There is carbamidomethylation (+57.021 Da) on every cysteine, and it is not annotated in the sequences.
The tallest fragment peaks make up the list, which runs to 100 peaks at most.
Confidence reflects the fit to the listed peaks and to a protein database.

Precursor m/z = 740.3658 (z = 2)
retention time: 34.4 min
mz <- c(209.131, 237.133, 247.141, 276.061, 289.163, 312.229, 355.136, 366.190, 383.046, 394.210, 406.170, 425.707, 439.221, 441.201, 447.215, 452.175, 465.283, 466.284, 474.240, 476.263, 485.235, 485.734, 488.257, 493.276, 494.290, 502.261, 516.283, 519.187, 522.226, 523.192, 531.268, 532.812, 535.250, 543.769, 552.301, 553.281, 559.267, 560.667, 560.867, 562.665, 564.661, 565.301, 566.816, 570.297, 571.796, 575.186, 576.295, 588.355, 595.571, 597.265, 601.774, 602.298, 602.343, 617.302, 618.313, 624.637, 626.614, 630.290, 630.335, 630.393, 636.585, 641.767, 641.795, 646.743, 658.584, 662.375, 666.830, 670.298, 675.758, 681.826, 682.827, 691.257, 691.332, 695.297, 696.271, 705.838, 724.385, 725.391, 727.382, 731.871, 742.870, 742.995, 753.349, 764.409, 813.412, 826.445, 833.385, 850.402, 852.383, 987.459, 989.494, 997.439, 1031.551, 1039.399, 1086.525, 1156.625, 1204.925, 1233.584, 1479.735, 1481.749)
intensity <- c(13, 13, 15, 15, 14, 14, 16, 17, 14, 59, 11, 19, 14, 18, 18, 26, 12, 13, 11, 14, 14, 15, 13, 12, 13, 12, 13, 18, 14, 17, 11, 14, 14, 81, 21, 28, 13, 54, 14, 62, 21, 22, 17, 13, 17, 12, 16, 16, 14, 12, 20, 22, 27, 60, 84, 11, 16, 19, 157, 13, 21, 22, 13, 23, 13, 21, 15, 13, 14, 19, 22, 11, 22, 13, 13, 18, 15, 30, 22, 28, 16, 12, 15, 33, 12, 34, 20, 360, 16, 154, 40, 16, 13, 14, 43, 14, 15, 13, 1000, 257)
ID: VFFVHPTTFDGGR
Probability correct: 99%
Mods: none
Intensity explained: 56%
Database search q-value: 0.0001
Protein: DUF3089 domain-containing protein (CCNA_01500, A0A0H3C6S2)
Taxon: Caulobacter vibrioides
Cleavage: one end was not made by the enzyme
Order not fixed by the main ion series: V1-F2, T7-D10, G11-R13
Peaks accounted for:
1479.735,precursor
850.402,y8
630.335,b5
987.459,y9
543.769,y10(2+)
617.302,y11(2+)
394.210,b3
1086.525,y10
602.343,a5
727.382,b6
833.385,y8-17
425.707,y8(2+)
681.826,y12-18(2+)
485.734,y9-18(2+)+i
753.349,y7
247.141,b2
289.163,y3
485.235,y9-18(2+)
535.250,y10-17(2+)
1233.584,y11
465.283,a4
493.276,b4
531.268,int. FFVH

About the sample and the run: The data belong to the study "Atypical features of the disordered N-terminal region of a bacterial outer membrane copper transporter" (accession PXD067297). The specimen is from Caulobacter vibrioides NA1000. Caulobacter vibrioides strains with mutated or truncated PcoB (outer membrane copper transporter) and PcoA were compared by proteomics of periplasmic/outer membrane fractions. The study asks how the PcoB N-terminal domain affects PcoA and PcoB abundance and stability. For digestion, trypsin was used. Instrument | timsTOF Pro.